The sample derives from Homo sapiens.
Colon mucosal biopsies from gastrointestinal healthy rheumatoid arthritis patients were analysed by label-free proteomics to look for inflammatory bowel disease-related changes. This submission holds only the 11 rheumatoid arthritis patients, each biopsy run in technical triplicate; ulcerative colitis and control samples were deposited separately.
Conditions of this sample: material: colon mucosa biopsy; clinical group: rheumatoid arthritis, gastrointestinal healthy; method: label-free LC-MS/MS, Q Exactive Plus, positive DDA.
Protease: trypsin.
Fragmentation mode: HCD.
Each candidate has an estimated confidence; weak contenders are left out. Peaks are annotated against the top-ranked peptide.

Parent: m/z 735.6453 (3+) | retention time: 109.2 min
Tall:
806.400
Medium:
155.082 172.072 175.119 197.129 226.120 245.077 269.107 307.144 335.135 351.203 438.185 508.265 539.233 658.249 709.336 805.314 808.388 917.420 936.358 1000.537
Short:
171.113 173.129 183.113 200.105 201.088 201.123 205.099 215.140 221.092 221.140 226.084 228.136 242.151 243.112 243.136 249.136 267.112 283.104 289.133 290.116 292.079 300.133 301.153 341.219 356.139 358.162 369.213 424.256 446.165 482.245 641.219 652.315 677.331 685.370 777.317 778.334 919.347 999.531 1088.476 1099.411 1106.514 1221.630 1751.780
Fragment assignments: {"y7": 806.400, "b7": 805.314, "y2": 307.144, "b2": 269.107, "b8": 936.358, "y4": 539.233, "y3": 438.185, "y6": 709.336, "int(LT-H2O)": 197.129, "b6": 658.249, "int(YGN)": 335.135, "y8-NH3": 917.420, "int(PG)": 155.082, "int(QP)": 226.120, "int(NG)": 172.072, "a7": 777.317, "y2-H2O": 289.133, "int(LT)": 215.140, "b3": 356.139, "b6-NH3": 641.219, "int(PGLT)": 369.213, "int(NQ)": 243.112, "y5": 652.315, "y10-NH3": 1088.476, "int(MC[+57.0215])": 292.079, "b9": 1099.411, "int(GF)": 205.099, "int(GL)": 171.113, "y2-NH3": 290.116, "int(GNQ)": 300.133, "int(YG)": 221.092}
Sequence: MHSMNGFMYGNQPGLTMC[+57.0215]K as its M+1 isotope (0.40) or MHSMNGFMYGN[+0.9840]QPGLTMC[+57.0215]K (0.35) or MHSMNGFMYGNQ[+0.9840]PGLTMC[+57.0215]K (0.10)